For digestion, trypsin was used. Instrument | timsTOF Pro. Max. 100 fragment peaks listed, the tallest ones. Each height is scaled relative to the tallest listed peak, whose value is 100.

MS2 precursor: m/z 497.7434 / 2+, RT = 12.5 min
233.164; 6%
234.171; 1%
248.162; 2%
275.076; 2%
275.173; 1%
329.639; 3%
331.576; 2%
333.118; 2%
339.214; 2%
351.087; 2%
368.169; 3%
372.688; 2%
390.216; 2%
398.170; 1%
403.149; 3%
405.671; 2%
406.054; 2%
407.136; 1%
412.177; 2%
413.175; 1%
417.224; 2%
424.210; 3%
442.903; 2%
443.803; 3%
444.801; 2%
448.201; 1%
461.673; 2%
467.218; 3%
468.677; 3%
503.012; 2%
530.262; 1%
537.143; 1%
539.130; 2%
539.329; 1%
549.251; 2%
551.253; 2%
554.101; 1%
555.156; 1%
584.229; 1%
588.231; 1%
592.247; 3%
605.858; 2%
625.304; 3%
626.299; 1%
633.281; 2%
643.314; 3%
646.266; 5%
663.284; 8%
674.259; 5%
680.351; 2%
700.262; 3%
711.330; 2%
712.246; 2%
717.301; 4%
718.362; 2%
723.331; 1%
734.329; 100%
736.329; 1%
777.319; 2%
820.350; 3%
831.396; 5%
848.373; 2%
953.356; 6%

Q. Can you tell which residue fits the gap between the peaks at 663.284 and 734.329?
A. Subtraction gives 71.045, which matches the residue mass of alanine (A) (71.037).

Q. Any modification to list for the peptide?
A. Yes, carbamidomethylation on C5.

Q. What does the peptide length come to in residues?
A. 8 residues.

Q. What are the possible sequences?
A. FIANC[+57.0215]NQK, probability 99%

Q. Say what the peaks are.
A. a_2 (233.164), y_2 (275.173), y_7++ (424.210), y_4 (549.251), y_5-NH3 (646.266), y_5 (663.284), y_6-NH3 (717.301), y_6 (734.329), b_7 (848.373)